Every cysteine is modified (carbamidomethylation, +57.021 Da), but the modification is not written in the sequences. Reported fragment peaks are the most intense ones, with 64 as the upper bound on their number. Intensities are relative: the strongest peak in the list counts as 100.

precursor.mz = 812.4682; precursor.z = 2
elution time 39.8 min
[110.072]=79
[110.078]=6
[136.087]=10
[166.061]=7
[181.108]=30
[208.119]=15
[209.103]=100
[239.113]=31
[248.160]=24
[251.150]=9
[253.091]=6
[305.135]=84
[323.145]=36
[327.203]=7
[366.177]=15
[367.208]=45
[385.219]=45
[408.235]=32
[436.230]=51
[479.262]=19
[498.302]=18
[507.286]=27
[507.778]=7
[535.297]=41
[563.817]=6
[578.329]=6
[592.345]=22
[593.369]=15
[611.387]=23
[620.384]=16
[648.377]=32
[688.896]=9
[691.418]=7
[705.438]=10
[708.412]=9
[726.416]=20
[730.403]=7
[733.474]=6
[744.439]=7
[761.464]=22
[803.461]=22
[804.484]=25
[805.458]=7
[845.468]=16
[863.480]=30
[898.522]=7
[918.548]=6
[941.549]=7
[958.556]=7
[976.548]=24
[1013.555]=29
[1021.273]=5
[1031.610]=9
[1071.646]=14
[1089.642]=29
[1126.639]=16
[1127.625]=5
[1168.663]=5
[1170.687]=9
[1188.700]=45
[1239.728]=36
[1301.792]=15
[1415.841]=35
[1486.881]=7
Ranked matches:
* HANIVLLHDIIHTK (prob. 0.99)
Modifications: none; Molecular formula: C74H122N22O19; Error: -2.3 ppm; Share of listed intensity explained: 88%; Measured neutral mass: 1622.922 Da; Residues whose order the peaks leave open: T13-K14
Interpreted peaks: 110.072: imm(H) | 181.108: a2 | 209.103: b2 | 239.113: internal-HT | 248.160: y2 | 251.150: internal-LH | 253.091: internal-HD | 305.135: b3-18 | 323.145: b3 | 327.203: internal-NIV | 366.177: internal-LHD | 367.208: y3-18 | 385.219: y3 | 408.235: a4 | 436.230: b4 | 479.262: internal-LLHD | 498.302: y4 | 507.286: b9(2+) | 535.297: b5 | 563.817: b10(2+) | 593.369: y5-18 | 611.387: y5 | 620.384: a6 | 648.377: b6 | 688.896: b12(2+) | 708.412: y12(2+) | 726.416: y6 | 730.403: b13-18(2+) | 733.474: a7 | 744.439: b7-17 | 761.464: b7 | 803.461: prec-18(2+) | 845.468: y7-18 | 863.480: y7 | 898.522: b8 | 958.556: y8-18 | 976.548: y8 | 1013.555: b9 | 1071.646: y9-18 | 1089.642: y9 | 1126.639: b10 | 1170.687: y10-18 | 1188.700: y10 | 1239.728: b11 | 1301.792: y11 | 1415.841: y12 | 1486.881: y13

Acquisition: This one is from Homo sapiens. Digestion of the proteins employed trypsin. Dissociation method: HCD.